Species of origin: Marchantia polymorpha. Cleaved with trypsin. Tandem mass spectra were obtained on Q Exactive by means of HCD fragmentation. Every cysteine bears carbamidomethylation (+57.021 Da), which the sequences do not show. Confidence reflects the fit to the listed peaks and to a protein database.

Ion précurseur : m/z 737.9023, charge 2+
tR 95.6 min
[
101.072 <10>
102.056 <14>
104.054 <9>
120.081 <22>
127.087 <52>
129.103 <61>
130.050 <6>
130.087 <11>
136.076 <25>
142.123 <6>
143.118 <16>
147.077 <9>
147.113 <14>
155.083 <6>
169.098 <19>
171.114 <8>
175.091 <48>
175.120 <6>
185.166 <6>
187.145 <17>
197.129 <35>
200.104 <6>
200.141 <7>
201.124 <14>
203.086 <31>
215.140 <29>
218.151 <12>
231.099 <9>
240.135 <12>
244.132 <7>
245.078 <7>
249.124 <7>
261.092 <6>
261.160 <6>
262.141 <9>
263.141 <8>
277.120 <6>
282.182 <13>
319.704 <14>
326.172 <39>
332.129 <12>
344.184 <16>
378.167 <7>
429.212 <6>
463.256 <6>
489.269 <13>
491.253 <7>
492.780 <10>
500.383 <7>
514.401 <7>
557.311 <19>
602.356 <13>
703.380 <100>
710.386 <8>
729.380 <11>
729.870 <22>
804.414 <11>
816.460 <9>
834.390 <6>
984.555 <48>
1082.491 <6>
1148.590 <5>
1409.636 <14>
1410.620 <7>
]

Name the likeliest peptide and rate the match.
1. LTEFPALPPAYKQ (99%)

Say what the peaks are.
[(101.072, "imm. Q"), (102.056, "imm. E"), (120.081, "imm. F"), (130.050, "y1-NH3"), (136.076, "imm. Y"), (147.077, "y1"), (187.145, "a2"), (197.129, "b2-H2O"), (215.140, "b2"), (282.182, "int(PAL)"), (326.172, "b3-H2O"), (344.184, "b3"), (378.167, "int(TEF)"), (429.212, "int(PPAY)"), (463.256, "a4"), (491.253, "b4"), (492.780, "y9(2+)"), (557.311, "int(PPAYK)"), (703.380, "y6"), (816.460, "y7"), (984.555, "y9")]

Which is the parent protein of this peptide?
PCI domain-containing protein (AXG93_1217s1130, A0A176VU50), residues 38 to 50.

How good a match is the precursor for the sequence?
Expected m/z 737.9007; deviation +2.2 ppm.

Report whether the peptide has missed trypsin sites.
missed=1; after K12.

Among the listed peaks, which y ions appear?
y1, y6, y7 and y9.